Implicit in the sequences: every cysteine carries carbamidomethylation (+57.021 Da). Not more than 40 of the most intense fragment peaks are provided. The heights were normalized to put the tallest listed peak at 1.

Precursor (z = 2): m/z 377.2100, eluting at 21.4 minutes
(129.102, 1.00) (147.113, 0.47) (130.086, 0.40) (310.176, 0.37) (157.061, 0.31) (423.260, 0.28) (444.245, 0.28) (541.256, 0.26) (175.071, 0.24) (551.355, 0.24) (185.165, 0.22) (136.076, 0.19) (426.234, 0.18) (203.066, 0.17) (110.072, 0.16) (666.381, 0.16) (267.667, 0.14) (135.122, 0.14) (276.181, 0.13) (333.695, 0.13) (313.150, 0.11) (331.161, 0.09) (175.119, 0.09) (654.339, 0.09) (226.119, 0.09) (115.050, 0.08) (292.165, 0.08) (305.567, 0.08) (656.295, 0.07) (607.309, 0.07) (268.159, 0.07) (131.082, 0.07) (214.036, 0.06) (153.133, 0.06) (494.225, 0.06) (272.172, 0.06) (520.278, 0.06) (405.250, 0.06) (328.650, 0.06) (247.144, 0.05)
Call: VLSGEDK[+6.0201], probability 0.75; SSGYVLK, probability 0.05
The evidence is split between these peptides.
Precursor neutral mass: 752.405 Da
Annotated peaks, assuming the first: y5 541.26, a2 185.17, y1-H2O 135.12, y6 654.34, y2 268.16, y1 153.13

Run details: In terms of species, the sample is from Mus musculus. Recorded for this sample: treatment: pulsed SILAC heavy lysine diet. Digestion: trypsin. Fragmented using HCD.